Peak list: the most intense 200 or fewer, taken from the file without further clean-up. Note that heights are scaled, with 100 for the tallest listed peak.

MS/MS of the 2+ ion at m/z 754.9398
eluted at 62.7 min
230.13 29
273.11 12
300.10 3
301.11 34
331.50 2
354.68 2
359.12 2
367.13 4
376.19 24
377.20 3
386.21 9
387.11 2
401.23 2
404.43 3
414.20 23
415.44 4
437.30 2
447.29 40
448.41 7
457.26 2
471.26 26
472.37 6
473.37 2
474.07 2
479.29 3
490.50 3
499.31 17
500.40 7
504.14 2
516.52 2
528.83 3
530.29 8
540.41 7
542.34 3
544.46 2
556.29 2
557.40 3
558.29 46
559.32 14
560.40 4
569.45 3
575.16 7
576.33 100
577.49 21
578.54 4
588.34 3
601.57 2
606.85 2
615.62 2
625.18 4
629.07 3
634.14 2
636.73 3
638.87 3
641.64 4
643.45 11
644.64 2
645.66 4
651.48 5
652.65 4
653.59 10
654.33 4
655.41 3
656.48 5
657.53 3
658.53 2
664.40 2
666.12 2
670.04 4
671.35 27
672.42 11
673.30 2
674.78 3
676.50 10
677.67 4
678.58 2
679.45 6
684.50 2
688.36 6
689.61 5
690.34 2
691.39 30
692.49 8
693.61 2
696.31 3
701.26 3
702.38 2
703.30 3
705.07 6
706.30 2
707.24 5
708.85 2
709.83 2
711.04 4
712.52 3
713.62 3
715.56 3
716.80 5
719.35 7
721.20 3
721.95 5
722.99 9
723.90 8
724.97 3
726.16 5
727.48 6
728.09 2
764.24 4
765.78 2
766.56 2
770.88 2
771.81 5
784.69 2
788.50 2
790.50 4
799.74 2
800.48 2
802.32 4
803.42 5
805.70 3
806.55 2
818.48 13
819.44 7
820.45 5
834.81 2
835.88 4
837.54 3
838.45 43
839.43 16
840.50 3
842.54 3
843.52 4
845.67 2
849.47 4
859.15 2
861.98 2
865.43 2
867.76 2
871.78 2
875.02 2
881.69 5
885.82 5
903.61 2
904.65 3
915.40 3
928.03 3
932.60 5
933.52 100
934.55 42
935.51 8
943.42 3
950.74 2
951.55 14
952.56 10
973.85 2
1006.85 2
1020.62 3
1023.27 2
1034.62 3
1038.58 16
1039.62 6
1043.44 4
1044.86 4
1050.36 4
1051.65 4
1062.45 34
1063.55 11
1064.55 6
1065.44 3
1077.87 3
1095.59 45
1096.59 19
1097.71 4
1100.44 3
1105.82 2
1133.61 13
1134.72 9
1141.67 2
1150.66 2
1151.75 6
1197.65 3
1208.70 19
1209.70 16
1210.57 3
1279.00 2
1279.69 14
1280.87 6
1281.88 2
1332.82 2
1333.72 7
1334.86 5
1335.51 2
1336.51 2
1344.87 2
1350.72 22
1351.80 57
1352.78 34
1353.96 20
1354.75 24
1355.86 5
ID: [+229.1629]-ALGSLFDEAK[+229.1629] - 99%
Mods: a TMT 6/10/11-plex tag on the N-terminus and a TMT 6/10/11-plex tag on K10
Theoretical neutral mass: 1507.8652 Da
Precursor error: -0.1 ppm
Explained intensity: 54%
Bond coverage: 9 of 9
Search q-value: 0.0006
Measured neutral mass: 1507.865 Da
Peak annotations:
b7 933.52
y3 576.33
b4 558.29
y8 1095.59
y5 838.45
b7 13C 934.55
y2 447.29
b1 301.11
b8 1062.45
y4 691.39
b5 671.35
b3 471.26
y1 376.19
b2 414.20
y3 13C 577.49
y9 1208.70
y8 13C 1096.59
y7 1038.58
y9 13C 1209.70
y5 13C 839.43
y6 951.55
b9 1133.61
b6 818.48
a1 273.11
b8 13C 1063.55
b5 13C 672.42
a5 643.45
y6 13C 952.56
a2 386.21
b9 13C 1134.72
y4 13C 692.49
a4 530.29
y2 13C 448.41
b6 13C 819.44
b3 13C 472.37
y7 13C 1039.62
y1 13C 377.20
b6-H2O 800.48

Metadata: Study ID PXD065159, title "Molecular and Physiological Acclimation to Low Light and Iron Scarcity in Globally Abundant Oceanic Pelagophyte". The biological material was derived from Pelagomonas calceolata. Cell pellets lysed, proteins reduced, alkylated, trypsin digested, C18 desalted, TMT10plex labelled with pooled reference channels, five sets fractionated by high-pH C18 and analysed on an LTQ Orbitrap Velos. Recorded for this sample: strain: CCMP1756; material: cells; medium: Aquil synthetic seawater; mixed conditions: iron replete, deplete and resupply at high and low light, day and night, plus pooled reference; fraction: 4. Proteins were proteolysed with trypsin. MS/MS on LTQ Orbitrap Velos, fragmentation by CID. Fragment m/z values are accurate only to about 0.5.